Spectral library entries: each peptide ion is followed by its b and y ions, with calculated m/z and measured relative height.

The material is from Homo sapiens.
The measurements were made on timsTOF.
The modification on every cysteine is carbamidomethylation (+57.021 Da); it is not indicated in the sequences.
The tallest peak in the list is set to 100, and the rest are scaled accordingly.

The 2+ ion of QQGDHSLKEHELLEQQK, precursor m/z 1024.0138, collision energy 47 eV
429.173:53% <b4>|566.232:100% <b5>|645.357:17% <y5>|653.264:61% <b6>|766.348:67% <b7>|
887.483:43% <y7>|1023.485:38% <b9>|1024.542:43% <y8>|1153.585:7% <y9>|1281.680:22% <y10>

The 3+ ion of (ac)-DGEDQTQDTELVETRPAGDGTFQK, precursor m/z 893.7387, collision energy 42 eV
344.109:38% <b3>|422.240:47% <y3>|523.287:35% <y4>|580.309:34% <y5>|589.302:74% <y11 2+>|
653.823:53% <y12 2+>|688.242:41% <b6>|695.336:55% <y6>|703.357:47% <y13 2+>|752.357:12% <y7>|
759.899:53% <y14 2+>|823.394:40% <y8>|824.420:53% <y15 2+>|874.944:62% <y16 2+>|920.447:57% <y9>|
931.328:34% <b8>|932.458:100% <y17 2+>|964.429:42% <b17 2+>|996.487:66% <y18 2+>|1047.011:97% <y19 2+>|
1050.454:64% <b19 2+>|1111.040:54% <y20 2+>|1129.488:55% <b21 2+>|1168.554:31% <y21 2+>|1177.596:80% <y11>|
1233.075:57% <y22 2+>|1261.586:45% <y23 2+>|1274.502:47% <b11>|1647.834:40% <y15>

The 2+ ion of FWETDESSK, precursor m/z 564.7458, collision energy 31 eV
321.177:24% <y3>|334.155:35% <b2>|450.219:14% <y4>|463.198:38% <b3>|565.246:38% <y5>|
666.294:33% <y6>|679.272:13% <b5>|795.337:100% <y7>|981.416:66% <y8>

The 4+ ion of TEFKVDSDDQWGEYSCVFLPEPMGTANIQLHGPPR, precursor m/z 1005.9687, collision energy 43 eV
369.224:73% <y3>|426.246:66% <y4>|676.389:86% <y6>|720.356:79% <b6>|744.891:43% <y14 2+>|
769.326:53% <b13 2+>|807.388:37% <b7>|857.938:100% <y16 2+>|914.480:60% <y17 2+>|988.015:45% <y18 2+>|
1023.923:55% <b17 2+>|1037.442:46% <b9>|1037.549:34% <y19 2+>|1165.501:25% <b10>|1335.644:47% <y24 2+>

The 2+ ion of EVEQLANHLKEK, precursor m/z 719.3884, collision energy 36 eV
404.250:100% <y3>|517.334:100% <y4>|654.393:50% <y5>|784.384:10% <b7>|921.442:38% <b8>|
1034.526:65% <b9>

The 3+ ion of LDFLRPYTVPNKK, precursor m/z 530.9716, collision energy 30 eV
323.190:18% <b5 2+>|389.251:22% <y3>|486.303:58% <y4>|503.771:8% <b8 2+>|551.822:25% <y9 2+>|
585.372:53% <y5>|608.364:28% <y10 2+>|645.372:14% <b5>|681.898:100% <y11 2+>|722.901:31% <b12 2+>|
739.412:38% <y12 2+>|742.425:7% <b6>|849.483:3% <y7>|905.488:14% <b7>|946.536:23% <y8>|
1006.536:4% <b8>|1105.604:4% <b9>

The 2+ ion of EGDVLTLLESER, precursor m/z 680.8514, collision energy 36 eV
304.162:100% <y2>|520.236:20% <y4>|633.320:23% <y5>|746.404:37% <y6>|847.452:41% <y7>|
960.536:63% <y8>